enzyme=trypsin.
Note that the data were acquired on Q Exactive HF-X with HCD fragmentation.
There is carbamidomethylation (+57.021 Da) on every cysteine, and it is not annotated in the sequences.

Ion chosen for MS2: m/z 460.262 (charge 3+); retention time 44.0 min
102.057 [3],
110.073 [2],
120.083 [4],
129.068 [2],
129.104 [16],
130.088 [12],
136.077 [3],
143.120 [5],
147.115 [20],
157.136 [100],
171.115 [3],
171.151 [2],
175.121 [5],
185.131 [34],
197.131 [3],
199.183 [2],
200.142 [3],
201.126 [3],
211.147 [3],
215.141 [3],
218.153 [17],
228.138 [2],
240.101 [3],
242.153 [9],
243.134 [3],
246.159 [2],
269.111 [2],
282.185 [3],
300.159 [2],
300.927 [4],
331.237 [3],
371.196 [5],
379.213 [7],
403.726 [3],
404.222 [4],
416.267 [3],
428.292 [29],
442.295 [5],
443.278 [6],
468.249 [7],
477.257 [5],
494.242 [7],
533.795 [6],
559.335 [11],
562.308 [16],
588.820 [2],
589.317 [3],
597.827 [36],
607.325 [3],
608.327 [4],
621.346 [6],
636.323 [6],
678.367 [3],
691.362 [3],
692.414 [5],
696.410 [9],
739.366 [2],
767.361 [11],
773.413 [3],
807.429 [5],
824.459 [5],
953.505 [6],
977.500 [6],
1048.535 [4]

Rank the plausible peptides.
ALAGLEQHMPLAK
Match probability: 99%

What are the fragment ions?
y1+ +K: 147.115
y2+ +A: 218.153
y3+ +L: 331.237
y4+ +P: 428.292
y5+ +M: 559.335
y7+ +QH: 824.459
y8+ +E: 953.505
y8++: 477.257
y9++ +L: 533.795
y10++ +G: 562.308
y11++ +A: 597.827
b2+ +AL: 185.131
b10+: 1048.535
y1-H2O+: 129.104
y1-NH3+: 130.088
y2-H2O+: 200.142
y2-NH3+: 201.126
y7-NH3+: 807.429
y7-NH3++: 404.222
y8-H2O++: 468.249
y11-H2O++: 588.820
y11-NH3++: 589.317
b12-NH3++: 608.327
a2+: 157.136
int AG: 129.068
int GL-CO: 143.120
int GL: 171.115
int PL: 211.147
int LAG: 242.153
int HM: 269.111
int PLA: 282.185
int GLE: 300.159
int LEQ: 371.196
E immonium: 102.057
H immonium: 110.073

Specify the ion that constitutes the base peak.
Identity of m/z 157.136: a2+ - the first 2 residues (AL), charge 1+, minus CO.

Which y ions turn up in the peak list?
y1, y2, y3, y4, y5, y7, y8, y9, y10 and y11.

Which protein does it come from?
Aldehyde-alcohol dehydrogenase (CKN69_12380, A0A2R8A1J6, Carnobacterium divergens), residues 50 to 62; it is shared, with other genes numbering 1.